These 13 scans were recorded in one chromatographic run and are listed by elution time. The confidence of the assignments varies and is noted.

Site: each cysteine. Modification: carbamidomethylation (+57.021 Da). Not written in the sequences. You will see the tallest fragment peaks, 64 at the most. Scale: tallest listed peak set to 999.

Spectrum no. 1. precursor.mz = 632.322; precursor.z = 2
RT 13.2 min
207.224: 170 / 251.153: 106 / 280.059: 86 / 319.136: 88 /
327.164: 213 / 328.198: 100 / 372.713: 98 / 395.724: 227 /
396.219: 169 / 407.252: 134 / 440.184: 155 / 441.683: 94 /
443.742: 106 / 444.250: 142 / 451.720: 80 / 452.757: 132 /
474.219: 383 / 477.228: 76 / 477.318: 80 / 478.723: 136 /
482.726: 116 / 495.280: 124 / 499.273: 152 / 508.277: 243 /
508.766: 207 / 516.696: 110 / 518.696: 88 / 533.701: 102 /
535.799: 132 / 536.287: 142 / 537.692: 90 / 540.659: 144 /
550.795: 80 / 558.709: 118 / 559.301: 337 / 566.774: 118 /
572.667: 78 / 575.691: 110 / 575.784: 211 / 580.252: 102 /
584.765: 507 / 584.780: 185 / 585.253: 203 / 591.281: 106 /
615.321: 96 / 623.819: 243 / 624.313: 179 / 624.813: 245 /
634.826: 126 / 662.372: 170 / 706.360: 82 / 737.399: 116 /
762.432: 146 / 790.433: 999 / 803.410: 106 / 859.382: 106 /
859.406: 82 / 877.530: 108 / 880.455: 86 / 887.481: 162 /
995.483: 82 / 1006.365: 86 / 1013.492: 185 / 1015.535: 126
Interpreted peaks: y4 at 474.219, y9 at 1013.492, y10++ at 575.784, b2 at 251.153, b3 at 407.252, b6 at 662.372, b7 at 790.433, b7++ at 395.724, b8 at 887.481, b8++ at 444.250, b9 at 1015.535, b9++ at 508.277, y5-NH3 at 585.253, y9-H2O at 995.483, y10-H2O++ at 566.774, b9-H2O++ at 499.273, a7 at 762.432, precursor-NH3++ at 623.819, int. PQT at 327.164
Interpretation: IHRPASQPQTE
Match probability: 0.99
Matched intensity: 42% | Specificity: one end was not made by the enzyme

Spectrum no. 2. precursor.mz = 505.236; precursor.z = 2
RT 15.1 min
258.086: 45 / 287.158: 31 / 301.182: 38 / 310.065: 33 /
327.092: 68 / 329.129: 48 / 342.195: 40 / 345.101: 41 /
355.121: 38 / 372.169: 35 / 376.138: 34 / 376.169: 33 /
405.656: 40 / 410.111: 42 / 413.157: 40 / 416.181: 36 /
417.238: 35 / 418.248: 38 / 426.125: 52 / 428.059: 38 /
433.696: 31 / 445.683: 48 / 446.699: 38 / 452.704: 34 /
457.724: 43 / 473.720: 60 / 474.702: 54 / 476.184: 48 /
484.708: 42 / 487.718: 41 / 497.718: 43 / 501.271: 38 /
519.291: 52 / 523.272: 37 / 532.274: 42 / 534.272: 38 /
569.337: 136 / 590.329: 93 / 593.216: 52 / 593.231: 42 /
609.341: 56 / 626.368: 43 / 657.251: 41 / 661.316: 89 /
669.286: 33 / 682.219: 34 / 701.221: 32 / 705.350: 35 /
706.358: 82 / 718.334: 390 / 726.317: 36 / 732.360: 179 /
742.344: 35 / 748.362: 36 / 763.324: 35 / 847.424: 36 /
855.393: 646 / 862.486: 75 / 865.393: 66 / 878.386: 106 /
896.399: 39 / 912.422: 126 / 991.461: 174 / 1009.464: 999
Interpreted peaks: y3 at 417.238, y4 at 532.274, y5 at 661.316, y6 at 718.334, y7 at 855.393, y8 at 912.422, b6 at 593.231, precursor at 1009.464
Interpretation: PGHGEDLER
Match probability: 0.99
Matched intensity: 45% | Specificity: one end was not made by the enzyme

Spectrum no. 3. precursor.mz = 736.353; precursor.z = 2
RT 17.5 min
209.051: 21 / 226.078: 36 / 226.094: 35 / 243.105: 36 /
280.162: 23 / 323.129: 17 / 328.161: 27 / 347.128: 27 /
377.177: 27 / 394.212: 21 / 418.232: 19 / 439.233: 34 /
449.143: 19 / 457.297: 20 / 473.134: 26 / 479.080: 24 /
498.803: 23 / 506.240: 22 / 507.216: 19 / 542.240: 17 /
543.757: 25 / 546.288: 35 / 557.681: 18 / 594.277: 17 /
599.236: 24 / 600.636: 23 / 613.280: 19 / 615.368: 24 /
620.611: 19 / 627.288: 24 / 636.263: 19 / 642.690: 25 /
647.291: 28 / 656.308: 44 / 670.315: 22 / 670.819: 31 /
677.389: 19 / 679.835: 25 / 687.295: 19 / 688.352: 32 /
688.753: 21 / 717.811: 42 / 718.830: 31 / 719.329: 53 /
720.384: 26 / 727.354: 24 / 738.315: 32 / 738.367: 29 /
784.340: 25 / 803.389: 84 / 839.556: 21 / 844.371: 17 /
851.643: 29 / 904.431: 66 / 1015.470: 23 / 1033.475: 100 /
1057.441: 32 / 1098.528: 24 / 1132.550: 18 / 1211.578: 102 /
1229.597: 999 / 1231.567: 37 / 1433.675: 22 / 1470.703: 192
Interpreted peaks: y4 at 418.232, y5 at 546.288, y7 at 688.352, y8 at 803.389, y9 at 904.431, y10 at 1033.475, y11 at 1132.550, y12 at 1229.597, b2 at 243.105, b4 at 439.233, b7 at 784.340, y10-H2O at 1015.470, y12-H2O at 1211.578, y13-NH3++ at 670.819, b3-NH3 at 323.129, precursor-H2O++ at 727.354, int. PVETD at 542.240, int. PVETDA at 613.280
Interpretation: NQPVETDAAQQ(+0.98)AAK
Match probability: 0.80
Also possible: NQPVETDAAQ(+0.98)QAAK [0.15]
Positional isomers that this scan does not fully resolve.

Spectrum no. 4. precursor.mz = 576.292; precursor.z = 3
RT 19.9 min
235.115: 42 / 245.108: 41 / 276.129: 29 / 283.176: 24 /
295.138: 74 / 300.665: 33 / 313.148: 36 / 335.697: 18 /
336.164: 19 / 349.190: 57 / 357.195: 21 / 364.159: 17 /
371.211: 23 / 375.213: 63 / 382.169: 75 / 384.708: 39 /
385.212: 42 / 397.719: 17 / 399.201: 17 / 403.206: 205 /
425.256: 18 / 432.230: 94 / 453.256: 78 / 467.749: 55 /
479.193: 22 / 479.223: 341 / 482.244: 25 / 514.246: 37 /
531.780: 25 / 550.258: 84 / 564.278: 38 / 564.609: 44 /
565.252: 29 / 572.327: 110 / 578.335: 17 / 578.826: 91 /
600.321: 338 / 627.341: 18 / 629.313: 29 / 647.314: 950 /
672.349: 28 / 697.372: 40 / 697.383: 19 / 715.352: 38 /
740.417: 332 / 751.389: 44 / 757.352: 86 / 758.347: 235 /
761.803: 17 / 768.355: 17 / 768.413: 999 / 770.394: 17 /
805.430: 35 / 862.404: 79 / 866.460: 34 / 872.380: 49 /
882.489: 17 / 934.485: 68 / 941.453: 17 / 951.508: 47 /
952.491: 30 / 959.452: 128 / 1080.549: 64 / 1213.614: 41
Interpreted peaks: y2 at 245.108, y3 at 382.169, y4 at 479.223, y5 at 550.258, y6 at 647.314, y8 at 862.404, y9 at 959.452, y11++ at 564.278, b2 at 276.129, b3 at 432.230, b5 at 600.321, b5++ at 300.665, b6 at 697.383, b6++ at 349.190, b7 at 768.413, b7++ at 384.708, b9 at 952.491, b10 at 1080.549, y3-H2O at 364.159, y7-H2O at 757.352, y7-NH3 at 758.347, y9-H2O at 941.453, b7-NH3 at 751.389, b9-H2O at 934.485, b9-H2O++ at 467.749, b10-H2O++ at 531.780, a5 at 572.327, a7 at 740.417, int. PH at 235.115, int. PSQ-H2O at 295.138, int. PSQ at 313.148, int. PAPH at 403.206, int. QRPA at 453.256
Interpretation: FQRPAPAPSQPAPHPE
Match probability: 0.99
Matched intensity: 84% | Specificity: one end was not made by the enzyme

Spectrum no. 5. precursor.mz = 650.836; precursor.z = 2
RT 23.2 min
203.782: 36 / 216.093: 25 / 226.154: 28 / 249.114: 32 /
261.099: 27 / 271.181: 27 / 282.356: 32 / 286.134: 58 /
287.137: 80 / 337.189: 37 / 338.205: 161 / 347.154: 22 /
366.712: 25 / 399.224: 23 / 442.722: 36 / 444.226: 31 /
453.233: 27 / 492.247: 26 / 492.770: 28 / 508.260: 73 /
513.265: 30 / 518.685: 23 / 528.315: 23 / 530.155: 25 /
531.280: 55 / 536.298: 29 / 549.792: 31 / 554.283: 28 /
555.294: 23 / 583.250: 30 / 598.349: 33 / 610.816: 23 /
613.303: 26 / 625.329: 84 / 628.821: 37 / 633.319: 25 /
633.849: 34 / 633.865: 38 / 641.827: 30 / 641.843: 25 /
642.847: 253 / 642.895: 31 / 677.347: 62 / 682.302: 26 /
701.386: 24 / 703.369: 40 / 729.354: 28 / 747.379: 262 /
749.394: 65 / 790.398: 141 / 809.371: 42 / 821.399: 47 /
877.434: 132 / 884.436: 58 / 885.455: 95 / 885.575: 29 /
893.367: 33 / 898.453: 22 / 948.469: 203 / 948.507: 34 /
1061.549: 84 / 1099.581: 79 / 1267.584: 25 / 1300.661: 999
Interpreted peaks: y7 at 747.379, y8 at 884.436, y8++ at 442.722, y10++ at 549.792, b6 at 625.329, y2-NH3 at 287.137, b4-H2O at 399.224, precursor-H2O++ at 641.827, precursor at 1300.661
Interpretation: TTTLHAMAAVER
Match probability: 0.90
Matched intensity: 37% | Specificity: one end was not made by the enzyme

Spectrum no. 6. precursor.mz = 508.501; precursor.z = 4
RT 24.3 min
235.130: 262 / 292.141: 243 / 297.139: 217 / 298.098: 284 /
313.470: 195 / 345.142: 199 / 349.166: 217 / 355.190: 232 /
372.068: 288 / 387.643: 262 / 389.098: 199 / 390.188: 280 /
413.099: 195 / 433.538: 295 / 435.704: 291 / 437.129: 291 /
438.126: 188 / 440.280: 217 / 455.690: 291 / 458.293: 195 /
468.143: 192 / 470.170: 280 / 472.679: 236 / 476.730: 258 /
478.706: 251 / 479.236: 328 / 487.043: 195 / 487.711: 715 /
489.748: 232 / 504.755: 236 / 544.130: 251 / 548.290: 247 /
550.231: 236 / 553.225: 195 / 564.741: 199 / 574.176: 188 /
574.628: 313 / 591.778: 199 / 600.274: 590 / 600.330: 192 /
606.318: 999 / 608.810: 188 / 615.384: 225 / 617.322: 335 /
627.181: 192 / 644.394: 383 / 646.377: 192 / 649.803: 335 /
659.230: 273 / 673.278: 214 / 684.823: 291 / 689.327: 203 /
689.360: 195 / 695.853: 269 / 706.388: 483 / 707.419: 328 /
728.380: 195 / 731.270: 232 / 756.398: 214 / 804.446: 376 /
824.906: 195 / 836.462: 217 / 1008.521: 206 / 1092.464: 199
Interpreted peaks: y4 at 606.318, y6 at 804.446, y9++ at 548.290, y12++ at 695.853
Interpretation: VFHCPGHTPGHVVFFHR
Match probability: 0.35
Also possible: none of these [0.65]

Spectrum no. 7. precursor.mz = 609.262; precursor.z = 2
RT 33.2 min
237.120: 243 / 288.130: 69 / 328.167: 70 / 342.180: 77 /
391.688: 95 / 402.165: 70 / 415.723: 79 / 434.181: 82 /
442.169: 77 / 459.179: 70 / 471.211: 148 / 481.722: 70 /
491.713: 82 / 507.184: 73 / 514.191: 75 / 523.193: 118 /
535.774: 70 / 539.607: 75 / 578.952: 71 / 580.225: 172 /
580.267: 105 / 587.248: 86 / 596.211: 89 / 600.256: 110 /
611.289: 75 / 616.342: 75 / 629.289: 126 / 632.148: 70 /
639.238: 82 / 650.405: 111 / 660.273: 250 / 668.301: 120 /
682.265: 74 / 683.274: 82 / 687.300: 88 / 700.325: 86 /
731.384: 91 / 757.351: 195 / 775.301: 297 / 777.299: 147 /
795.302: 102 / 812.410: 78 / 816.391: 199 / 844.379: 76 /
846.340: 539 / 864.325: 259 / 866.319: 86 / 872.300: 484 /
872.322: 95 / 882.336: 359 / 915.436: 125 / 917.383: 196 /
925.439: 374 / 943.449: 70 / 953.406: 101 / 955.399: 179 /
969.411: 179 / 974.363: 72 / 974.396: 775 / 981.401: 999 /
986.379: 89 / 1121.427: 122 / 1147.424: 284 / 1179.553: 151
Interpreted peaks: y2 at 237.120, y8 at 775.301, y9 at 846.340, y10 at 917.383, y11 at 974.396, b7 at 596.211, b10 at 795.302, b11 at 882.336, b12 at 981.401, b10-H2O at 777.299, b11-H2O at 864.325, a12 at 953.406, precursor-H2O++ at 600.256
Interpretation: SGVGAADAGASVFA plus a potassium ion in place of a proton (+37.956 Da), site not determined
Match probability: 0.90

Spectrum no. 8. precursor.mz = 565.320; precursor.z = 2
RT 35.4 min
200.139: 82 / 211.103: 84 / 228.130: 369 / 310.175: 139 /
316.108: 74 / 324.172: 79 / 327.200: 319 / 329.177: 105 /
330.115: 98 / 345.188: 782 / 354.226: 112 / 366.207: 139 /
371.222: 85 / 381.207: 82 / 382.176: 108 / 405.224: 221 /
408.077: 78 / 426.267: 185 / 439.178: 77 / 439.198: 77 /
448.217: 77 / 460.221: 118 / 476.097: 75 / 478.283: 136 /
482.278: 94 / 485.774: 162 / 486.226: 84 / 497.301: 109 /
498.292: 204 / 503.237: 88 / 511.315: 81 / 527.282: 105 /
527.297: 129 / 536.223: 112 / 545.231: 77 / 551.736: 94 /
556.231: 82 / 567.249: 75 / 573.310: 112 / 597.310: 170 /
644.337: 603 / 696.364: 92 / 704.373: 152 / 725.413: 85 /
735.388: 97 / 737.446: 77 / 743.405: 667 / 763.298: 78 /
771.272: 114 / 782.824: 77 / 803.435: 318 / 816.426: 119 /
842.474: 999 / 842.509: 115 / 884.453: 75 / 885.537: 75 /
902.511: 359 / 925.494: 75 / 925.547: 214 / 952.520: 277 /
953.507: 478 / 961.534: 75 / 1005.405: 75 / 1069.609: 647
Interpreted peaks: y6 at 704.373, y7 at 803.435, y8 at 902.511, b3 at 228.130, b4 at 327.200, b5 at 426.267, b10 at 925.547, a3 at 200.139
Interpretation: GLGVVFAPLAW
Match probability: 0.45
Also possible: none of these [0.55]

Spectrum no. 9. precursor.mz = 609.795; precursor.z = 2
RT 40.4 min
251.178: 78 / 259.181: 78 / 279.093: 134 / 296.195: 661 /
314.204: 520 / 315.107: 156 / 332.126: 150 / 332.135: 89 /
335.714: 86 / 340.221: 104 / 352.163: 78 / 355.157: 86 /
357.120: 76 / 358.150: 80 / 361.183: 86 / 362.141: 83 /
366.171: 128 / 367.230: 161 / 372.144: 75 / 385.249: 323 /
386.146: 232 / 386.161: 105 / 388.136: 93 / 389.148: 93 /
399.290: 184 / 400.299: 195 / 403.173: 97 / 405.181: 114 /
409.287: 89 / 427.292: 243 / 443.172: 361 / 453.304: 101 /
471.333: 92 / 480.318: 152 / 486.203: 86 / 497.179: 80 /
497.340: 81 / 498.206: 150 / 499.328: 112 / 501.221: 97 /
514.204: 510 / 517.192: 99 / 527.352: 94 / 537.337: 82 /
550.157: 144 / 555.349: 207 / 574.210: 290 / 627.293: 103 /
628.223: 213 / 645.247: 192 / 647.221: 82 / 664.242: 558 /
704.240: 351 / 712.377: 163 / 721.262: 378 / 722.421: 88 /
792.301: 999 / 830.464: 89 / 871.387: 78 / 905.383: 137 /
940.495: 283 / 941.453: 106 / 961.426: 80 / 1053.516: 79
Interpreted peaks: y5 at 664.242, y6 at 721.262, y7 at 792.301, y8 at 905.383, b3 at 314.204, b4 at 427.292, b6 at 555.349, b9 at 940.495, y3-H2O at 389.148, y4-NH3 at 550.157, y5-NH3 at 647.221, y6-NH3 at 704.240, b3-H2O at 296.195, b5-H2O at 480.318, b6-H2O at 537.337, b10-H2O at 1053.516, a6 at 527.352, int. PCQ at 386.146, int. GPCQ at 443.172, int. PCQM at 517.192
Interpretation: LSIIAGPCQME
Match probability: 0.99
Matched intensity: 51% | Specificity: one end was not made by the enzyme

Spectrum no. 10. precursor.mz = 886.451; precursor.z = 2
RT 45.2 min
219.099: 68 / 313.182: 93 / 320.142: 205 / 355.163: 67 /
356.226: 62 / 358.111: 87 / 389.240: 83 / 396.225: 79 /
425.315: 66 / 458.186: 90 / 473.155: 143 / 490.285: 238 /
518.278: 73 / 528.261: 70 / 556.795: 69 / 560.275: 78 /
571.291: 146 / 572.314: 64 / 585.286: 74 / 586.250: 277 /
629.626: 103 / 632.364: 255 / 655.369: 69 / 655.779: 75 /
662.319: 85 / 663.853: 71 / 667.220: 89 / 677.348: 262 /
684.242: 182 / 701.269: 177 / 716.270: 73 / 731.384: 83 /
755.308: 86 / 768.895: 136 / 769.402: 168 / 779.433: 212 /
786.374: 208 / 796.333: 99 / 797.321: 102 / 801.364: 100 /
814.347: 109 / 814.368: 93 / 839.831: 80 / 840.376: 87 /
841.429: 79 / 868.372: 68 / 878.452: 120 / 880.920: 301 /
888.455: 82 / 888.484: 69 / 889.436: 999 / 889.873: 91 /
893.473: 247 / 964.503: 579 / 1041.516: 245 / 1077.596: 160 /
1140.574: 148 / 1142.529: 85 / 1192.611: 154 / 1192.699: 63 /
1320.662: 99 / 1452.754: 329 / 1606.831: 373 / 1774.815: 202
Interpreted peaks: y2 at 219.099, y3 at 320.142, y5 at 518.278, y7 at 731.384, b4 at 425.315, b6 at 655.369, b8 at 841.429, b10 at 1041.516, b11 at 1140.574, b14 at 1452.754, b16-H2O at 1606.831
Interpretation: IVLVDDDAEAVNVVTAE
Match probability: 0.99
Matched intensity: 18% | Specificity: one end was not made by the enzyme

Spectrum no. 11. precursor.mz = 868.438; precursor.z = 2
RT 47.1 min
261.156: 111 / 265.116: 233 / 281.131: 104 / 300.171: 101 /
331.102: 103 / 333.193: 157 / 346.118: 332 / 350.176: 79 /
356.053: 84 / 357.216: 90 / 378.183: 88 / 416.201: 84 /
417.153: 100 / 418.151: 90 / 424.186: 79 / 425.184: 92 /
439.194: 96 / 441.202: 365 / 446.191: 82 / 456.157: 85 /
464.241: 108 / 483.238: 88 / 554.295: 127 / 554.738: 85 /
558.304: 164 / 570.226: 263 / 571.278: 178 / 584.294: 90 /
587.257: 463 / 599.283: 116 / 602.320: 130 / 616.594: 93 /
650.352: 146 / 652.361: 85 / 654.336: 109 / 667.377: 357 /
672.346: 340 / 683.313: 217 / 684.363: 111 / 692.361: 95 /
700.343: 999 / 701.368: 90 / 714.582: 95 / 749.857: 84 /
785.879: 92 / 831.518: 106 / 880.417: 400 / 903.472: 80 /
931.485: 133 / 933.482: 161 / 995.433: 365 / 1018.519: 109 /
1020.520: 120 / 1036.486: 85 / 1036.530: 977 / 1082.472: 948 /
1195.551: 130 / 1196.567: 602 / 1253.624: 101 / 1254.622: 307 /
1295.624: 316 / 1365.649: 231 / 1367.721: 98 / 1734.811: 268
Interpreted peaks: y4 at 483.238, y10 at 1036.530, b3 at 346.118, b4 at 417.153, b6 at 587.257, b7 at 700.343, b13 at 1253.624, y6-H2O at 692.361, y10-H2O at 1018.519, b6-NH3 at 570.226, b7-NH3 at 683.313, a7 at 672.346, int. PAGTNI at 554.295
Interpretation: NCAALGIPAGTNIIYTS
Match probability: 0.85
Also possible: none of these [0.15]
Matched intensity: 33% | Specificity: one end was not made by the enzyme

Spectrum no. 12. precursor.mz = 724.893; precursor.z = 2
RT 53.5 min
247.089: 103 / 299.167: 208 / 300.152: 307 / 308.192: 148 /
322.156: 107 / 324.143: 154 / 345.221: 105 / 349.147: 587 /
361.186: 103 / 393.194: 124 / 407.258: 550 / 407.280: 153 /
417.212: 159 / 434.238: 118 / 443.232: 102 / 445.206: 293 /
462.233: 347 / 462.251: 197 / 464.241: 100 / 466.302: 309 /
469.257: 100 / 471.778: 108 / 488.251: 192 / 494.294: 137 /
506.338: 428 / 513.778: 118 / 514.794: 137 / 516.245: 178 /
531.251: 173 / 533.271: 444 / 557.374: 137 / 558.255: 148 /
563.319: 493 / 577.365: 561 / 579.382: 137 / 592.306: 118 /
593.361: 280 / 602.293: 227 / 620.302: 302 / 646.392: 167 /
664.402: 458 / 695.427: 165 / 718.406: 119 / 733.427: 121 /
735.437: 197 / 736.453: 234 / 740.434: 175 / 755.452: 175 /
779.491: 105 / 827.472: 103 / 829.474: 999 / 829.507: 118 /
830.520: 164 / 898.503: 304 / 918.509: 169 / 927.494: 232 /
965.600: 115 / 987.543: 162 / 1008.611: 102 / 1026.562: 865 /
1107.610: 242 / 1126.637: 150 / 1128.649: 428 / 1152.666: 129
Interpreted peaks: y8 at 829.474, y10 at 987.543, b3 at 349.147, b4 at 462.233, b5 at 533.271, b6 at 620.302, b9 at 927.494, b10 at 1026.562, y9-H2O at 898.503, b4-NH3 at 445.206, b5-NH3 at 516.245, b6-H2O at 602.293, b11-H2O at 1107.610, a4 at 434.238, a6 at 592.306, int. PPLVVA at 577.365
Interpretation: ANYLASPPLVVAYA
Match probability: 0.90
Matched intensity: 40% | Specificity: one end was not made by the enzyme

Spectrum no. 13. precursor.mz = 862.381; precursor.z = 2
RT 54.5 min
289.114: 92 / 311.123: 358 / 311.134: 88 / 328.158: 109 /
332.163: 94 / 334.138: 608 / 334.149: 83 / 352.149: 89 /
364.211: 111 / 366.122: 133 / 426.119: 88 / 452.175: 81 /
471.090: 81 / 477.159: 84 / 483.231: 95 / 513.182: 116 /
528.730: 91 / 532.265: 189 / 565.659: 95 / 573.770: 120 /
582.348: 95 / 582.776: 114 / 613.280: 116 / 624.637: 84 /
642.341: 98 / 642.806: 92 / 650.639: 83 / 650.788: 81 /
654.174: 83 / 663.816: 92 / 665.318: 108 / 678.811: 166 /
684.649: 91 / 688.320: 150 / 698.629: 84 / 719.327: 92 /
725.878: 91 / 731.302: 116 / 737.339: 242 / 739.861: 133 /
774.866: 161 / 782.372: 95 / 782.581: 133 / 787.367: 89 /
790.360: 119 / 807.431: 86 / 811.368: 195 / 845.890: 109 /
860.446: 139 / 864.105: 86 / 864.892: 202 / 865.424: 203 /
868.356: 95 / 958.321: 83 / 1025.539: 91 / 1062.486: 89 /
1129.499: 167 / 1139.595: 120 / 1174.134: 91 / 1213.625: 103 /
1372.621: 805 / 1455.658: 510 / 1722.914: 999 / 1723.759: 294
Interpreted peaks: y2 at 311.123, y4 at 513.182, y6 at 731.302, y7 at 868.356, y11 at 1372.621, y12++ at 737.339, b3 at 352.149, y12-H2O at 1455.658, b3-H2O at 334.138, precursor at 1723.759, int. PFFLH at 642.341
Interpretation: YSTPFFLHFASDYE
Match probability: 0.80
Also possible: none of these [0.20]

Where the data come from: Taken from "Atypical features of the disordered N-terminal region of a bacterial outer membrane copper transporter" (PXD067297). The specimen is from Caulobacter vibrioides NA1000. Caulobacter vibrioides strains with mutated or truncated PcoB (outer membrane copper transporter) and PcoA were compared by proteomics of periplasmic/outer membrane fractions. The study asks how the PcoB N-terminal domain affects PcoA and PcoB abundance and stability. Sample details: strain: NA1000; medium: PYE. The protease here was trypsin. Data were collected on timsTOF Pro.